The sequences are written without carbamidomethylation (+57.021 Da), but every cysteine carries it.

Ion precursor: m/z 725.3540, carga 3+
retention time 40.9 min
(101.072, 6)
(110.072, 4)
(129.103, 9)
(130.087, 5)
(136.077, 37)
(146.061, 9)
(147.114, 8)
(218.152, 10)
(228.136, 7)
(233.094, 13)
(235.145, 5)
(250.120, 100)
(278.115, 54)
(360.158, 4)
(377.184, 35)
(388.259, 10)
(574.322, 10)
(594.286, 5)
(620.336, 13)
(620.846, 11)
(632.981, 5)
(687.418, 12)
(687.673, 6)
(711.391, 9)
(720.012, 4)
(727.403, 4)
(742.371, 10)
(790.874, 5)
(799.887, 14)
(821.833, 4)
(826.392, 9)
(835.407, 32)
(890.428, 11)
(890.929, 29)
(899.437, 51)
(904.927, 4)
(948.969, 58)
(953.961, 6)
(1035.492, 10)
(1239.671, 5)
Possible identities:
  NYVQADEDCRHVLGEGLAK | 0.99
Molecular formula: C91H144N28O32S
Share of listed intensity explained: 82%
Residues the ladder does not order: N1-Y2, E7-D8, C9-L13, G14-E15, G16-L17
Identified fragments:
147.114,y1
218.152,y2
388.259,y4
574.322,y6
1239.671,y11
620.336,y11^2
742.371,y13^2
799.887,y14^2
835.407,y15^2
899.437,y16^2
948.969,y17^2
632.981,y17^3
278.115,b2
377.184,b3
129.103,y1-H2O
130.087,y1-NH3
890.428,y16-H2O^2
890.929,y16-NH3^2
360.158,b3-NH3
250.120,a2
228.136,int VQ
101.072,imm Q
110.072,imm H
136.077,imm Y

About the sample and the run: Organism(s): Homo sapiens. Experimental condition: extract: whole proteome; method: triplex SILAC (light/medium/heavy), basic reversed-phase fractionation, Q Exactive; silac mix: light DMSO, medium lenalidomide 1 uM, heavy lenalidomide 10 uM; fraction: 18. Digested with trypsin. Ions fragmented via HCD.